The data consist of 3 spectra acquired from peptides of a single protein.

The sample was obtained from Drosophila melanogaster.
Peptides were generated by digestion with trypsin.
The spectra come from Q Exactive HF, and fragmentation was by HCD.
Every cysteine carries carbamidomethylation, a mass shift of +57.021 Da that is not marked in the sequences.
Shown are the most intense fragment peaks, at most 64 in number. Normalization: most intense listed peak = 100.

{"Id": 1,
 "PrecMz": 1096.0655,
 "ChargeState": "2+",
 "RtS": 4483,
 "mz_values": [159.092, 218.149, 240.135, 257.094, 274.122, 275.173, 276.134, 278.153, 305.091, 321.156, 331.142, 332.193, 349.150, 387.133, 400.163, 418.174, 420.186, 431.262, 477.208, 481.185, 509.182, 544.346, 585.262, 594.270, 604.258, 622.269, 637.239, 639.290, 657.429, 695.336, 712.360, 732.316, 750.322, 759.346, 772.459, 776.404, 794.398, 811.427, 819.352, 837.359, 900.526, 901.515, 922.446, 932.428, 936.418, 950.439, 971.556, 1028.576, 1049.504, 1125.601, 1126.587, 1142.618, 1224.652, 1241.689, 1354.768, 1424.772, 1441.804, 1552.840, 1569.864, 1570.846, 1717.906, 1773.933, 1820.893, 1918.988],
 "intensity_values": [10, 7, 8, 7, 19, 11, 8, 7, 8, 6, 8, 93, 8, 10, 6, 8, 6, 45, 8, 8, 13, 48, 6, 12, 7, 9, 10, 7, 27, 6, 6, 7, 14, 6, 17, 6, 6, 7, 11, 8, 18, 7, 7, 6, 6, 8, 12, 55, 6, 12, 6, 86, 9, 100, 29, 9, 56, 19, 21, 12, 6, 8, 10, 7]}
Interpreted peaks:
ion	m/z
y2	218.149
b2	274.122
y3	275.173
int(FQ)	276.134
int(CGS)	305.091
b3	331.142
y4	332.193
int(GSGF)	349.150
b4-H2O	400.163
b4	418.174
int(SGFQ)	420.186
y5	431.262
y6	544.346
a6	594.270
b6-H2O	604.258
b6	622.269
y7	657.429
b7-H2O	732.316
b7	750.322
y8	772.459
b8-H2O	819.352
b8	837.359
y9	900.526
a9	922.446
b9-H2O	932.428
b9	950.439
y10	971.556
y11	1028.576
b10	1049.504
y12-NH3	1125.601
y12	1142.618
y13-NH3	1224.652
y13	1241.689
y14	1354.768
y15-NH3	1424.772
y15	1441.804
y16-NH3	1552.840
y16	1569.864
y18	1773.933
Best hit: LCGSGFQSIVNGAQDILVGGAK
Confidence: 99%
Alternatives: n/a

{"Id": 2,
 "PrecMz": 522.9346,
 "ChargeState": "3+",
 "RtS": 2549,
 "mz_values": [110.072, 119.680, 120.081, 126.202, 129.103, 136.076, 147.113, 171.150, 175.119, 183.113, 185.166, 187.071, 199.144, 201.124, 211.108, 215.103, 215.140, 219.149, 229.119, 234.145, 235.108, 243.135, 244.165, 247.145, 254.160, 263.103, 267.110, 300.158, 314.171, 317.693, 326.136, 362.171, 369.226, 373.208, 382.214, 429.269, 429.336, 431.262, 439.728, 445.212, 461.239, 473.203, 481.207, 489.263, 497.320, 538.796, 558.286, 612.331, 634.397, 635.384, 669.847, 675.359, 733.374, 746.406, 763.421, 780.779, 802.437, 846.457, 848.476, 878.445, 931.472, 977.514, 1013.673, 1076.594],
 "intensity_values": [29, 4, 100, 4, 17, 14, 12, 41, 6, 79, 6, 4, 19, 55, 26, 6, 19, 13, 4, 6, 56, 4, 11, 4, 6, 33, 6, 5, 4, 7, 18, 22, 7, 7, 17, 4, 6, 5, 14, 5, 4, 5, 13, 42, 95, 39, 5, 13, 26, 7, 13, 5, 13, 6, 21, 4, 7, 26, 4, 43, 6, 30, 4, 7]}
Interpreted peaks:
ion	m/z
imm. H	110.072
imm. F	120.081
y1-H2O	129.103
y1	147.113
int(VV-CO)	171.150
int(VV)	199.144
a2	201.124
b2-H2O	211.108
int(VD)	215.103
int(FV-CO)	219.149
b2	229.119
int(DF-CO)	235.108
y2	244.165
int(FV)	247.145
int(PR)	254.160
int(DF)	263.103
int(EH)	267.110
int(VVD)	314.171
y5++	317.693
b3-H2O	326.136
int(VDF)	362.171
y6-H2O++	373.208
y6++	382.214
y7++	439.728
int(VDFV)	461.239
b4-H2O	473.203
int(VDEH)	481.207
y8++	489.263
y4	497.320
y9++	538.796
y10++	612.331
y11++	669.847
y6	763.421
y7	878.445
y8	977.514
y9	1076.594
Best hit: EVDFVVDEHPRPK
Confidence: 99%
Alternatives: n/a

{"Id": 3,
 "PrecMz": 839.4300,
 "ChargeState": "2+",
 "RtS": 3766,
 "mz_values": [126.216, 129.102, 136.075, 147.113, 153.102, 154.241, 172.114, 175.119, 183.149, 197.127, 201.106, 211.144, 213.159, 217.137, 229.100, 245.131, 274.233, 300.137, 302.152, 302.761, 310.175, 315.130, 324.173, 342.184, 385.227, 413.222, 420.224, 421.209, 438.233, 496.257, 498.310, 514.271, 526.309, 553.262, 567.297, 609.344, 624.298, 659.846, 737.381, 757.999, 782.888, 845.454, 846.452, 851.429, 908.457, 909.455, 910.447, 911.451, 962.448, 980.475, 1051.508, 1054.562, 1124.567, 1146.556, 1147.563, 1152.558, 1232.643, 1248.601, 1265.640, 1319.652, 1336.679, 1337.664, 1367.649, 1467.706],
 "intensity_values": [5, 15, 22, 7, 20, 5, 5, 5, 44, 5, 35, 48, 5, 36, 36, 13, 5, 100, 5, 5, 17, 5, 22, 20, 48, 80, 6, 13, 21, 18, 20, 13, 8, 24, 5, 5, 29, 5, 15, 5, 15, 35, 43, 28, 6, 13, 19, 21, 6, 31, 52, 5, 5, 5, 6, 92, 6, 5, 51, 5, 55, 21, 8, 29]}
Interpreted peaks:
ion	m/z
y1-H2O	129.102
imm. Y	136.075
y1	147.113
a2	183.149
int(PM-CO)	201.106
b2	211.144
int(PM)	229.100
int(PMA)	300.137
y2	310.175
int(AEN)	315.130
b3-H2O	324.173
b3	342.184
a4	385.227
b4	413.222
y3-H2O	420.224
y3-NH3	421.209
y3	438.233
a5	498.310
int(PMALT)	514.271
b5	526.309
y4	553.262
b6-H2O	609.344
y5	624.298
y12-H2O++	659.846
y6	737.381
y14++	782.888
y7	851.429
y8-H2O	962.448
y8	980.475
y9	1051.508
b10	1054.562
y10	1152.558
y11-NH3	1248.601
y11	1265.640
y12-NH3	1319.652
y12	1336.679
y13	1467.706
Best hit: LPMALTAENLADQYK
Confidence: 99%
Alternatives: n/a

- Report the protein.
  HL08109p (Acaa, Q9VL70).

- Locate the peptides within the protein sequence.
  LCGSGFQSIVNGAQDILVGGAK (93-114), LPMALTAENLADQYK (161-175), EVDFVVDEHPRPK (216-228).

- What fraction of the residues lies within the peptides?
  They cover 50 of 398 residues (13%).